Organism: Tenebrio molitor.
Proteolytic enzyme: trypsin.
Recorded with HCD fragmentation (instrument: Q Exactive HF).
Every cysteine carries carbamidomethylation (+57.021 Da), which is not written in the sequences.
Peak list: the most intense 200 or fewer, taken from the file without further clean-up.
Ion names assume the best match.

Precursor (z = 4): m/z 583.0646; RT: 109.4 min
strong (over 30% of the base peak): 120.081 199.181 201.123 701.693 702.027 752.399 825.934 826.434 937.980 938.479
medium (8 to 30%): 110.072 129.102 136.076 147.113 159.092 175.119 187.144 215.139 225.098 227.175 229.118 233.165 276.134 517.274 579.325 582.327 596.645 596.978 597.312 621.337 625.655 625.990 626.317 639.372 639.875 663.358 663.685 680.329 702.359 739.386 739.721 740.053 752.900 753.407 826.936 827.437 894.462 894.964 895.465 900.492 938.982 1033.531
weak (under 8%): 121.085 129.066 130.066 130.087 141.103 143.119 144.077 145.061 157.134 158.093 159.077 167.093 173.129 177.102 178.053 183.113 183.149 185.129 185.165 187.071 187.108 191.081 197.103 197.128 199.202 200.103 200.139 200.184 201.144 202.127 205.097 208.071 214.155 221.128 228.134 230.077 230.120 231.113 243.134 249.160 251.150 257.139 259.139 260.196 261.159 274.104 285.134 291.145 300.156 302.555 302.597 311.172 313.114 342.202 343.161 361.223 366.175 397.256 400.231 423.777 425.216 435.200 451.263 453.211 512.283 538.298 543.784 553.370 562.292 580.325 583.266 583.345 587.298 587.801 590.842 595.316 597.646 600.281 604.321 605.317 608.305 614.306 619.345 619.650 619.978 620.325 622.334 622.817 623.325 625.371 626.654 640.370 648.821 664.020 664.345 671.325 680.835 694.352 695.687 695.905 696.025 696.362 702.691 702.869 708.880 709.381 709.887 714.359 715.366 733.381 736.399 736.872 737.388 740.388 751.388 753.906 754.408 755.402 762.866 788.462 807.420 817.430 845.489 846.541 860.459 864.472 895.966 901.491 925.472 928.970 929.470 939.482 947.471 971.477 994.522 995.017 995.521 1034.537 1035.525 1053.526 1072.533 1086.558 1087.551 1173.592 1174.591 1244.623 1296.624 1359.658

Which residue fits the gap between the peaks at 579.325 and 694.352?
The residue mass of aspartate (D) is 115.027, which matches the gap of 115.027.

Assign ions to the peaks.
175.119: y1, 451.263: y3, 579.325: y4, 694.352: y5, 1033.531: y8, 517.274: y8++, 595.316: y9++, 708.880: y11++, 752.399: y12++, 825.934: y13++, 894.462: y14++, 596.645: y14+++, 937.980: y15++, 625.655: y15+++, 994.522: y16++, 701.693: y17+++, 739.386: y18+++, 227.175: b2, 342.202: b3, 158.093: y1-NH3, 928.970: y15-H2O++, 199.181: a2, 173.129: IS-CO internal, 183.113: IS-H2O internal, 197.103: SH-CO internal, 200.139: NI-CO internal, 201.123: IS internal, 215.139: EL-CO internal, 225.098: SH internal, 228.134: NI internal, 229.118: LD internal, 243.134: EL internal, 257.139: HF-CO internal, 285.134: HF internal, 453.211: DISH internal, 110.072: imm H, 120.081: imm F, 136.076: imm Y, 121.085: imm F iso1, 202.127: IS internal iso1, 230.120: LD internal iso1, 580.325: y4 iso1, 596.978: y14+++ iso1, 597.312: y14+++ iso2, 597.646: y14+++ iso3, 625.990: y15+++ iso1, 702.027: y17+++ iso1, 702.359: y17+++ iso2, 702.691: y17+++ iso3, 709.381: y11++ iso1, 709.887: y11++ iso2, 739.721: y18+++ iso1, 740.053: y18+++ iso2, 740.388: y18+++ iso3, 752.900: y12++ iso1, 753.407: y12++ iso2, 753.906: y12++ iso3, 826.434: y13++ iso1, 826.936: y13++ iso2, 827.437: y13++ iso3, 894.964: y14++ iso1, 895.465: y14++ iso2, 895.966: y14++ iso3, 929.470: y15-H2O++ iso1, 938.479: y15++ iso1, 938.982: y15++ iso2, 939.482: y15++ iso3, 995.017: y16++ iso1, 995.521: y16++ iso2, 1034.537: y8 iso1

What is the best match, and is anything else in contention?
LLDISHFSNIRPELDQYLR - 99%
Likely also present: AGFIDASGEFQLDHIK [z=3] - 129.066: b2, 147.113: y1, 260.196: y2, 276.134: b3, 397.256: y3, 512.283: y4, 625.371: y5, 900.492: y7, 1086.558: y9, 1173.592: y10, 1244.623: y11, 1359.658: y12